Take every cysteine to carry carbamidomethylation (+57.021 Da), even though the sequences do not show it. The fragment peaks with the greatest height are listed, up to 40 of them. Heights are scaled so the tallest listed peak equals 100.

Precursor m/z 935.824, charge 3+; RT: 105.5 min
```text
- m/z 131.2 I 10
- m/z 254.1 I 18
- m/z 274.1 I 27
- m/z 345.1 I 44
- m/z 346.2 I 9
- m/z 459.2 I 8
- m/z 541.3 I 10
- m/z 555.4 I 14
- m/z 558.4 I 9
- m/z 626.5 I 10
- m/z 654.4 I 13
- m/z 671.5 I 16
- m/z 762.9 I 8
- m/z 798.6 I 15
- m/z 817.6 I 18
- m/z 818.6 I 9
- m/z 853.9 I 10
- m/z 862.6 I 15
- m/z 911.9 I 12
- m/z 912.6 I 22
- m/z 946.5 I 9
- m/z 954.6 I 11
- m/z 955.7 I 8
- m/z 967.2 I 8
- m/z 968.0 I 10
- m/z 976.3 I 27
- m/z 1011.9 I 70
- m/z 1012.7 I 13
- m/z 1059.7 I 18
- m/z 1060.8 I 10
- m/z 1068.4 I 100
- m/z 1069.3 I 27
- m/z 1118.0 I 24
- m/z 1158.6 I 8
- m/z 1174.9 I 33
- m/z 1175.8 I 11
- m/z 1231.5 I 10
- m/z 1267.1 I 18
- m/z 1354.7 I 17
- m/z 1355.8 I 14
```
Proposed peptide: LCALNVLAQVQAAVGDLDHGVVQCVR [near certain, 99%]
Modifications: only the fixed ones
Calculated monoisotopic mass: 2804.4426 Da
Explained intensity: 71%
Bond coverage: 13 of 25
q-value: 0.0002
From protein: Endoribonuclease L-PSP (BK022_25960, A0A1S1P1T9)
Location: 72-97
Protein's organism: Methylorubrum extorquens
Fragment ions:
274.1: b2 or y2
345.1: b3
555.4: b5-NH3
654.4: b6-NH3
671.5: b6
762.9: y14(2+)
798.6: y15(2+)
817.6: y7
818.6: y7 isotope
862.6: y16(2+)
911.9: y17(2+)
954.6: y8
955.7: y8 isotope
967.2: y18-H2O(2+)
976.3: y18(2+)
1011.9: y19(2+)
1068.4: y20(2+)
1118.0: y21(2+)
1174.9: y22(2+)
1231.5: y23(2+)
1267.1: b24(2+) or y24(2+)
1354.7: y12
1355.8: y12 isotope

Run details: The sample originates from Methylorubrum extorquens PA1. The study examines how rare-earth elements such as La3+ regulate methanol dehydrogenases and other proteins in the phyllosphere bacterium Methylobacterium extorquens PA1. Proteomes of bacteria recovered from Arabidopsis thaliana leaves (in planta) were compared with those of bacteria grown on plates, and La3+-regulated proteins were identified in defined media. Conditions of this sample: strain: PA1; material: bacterial cells. The digestion used trypsin. Which instrument and fragmentation? Orbitrap Fusion and HCD. Fragment m/z values are accurate only to about 0.5.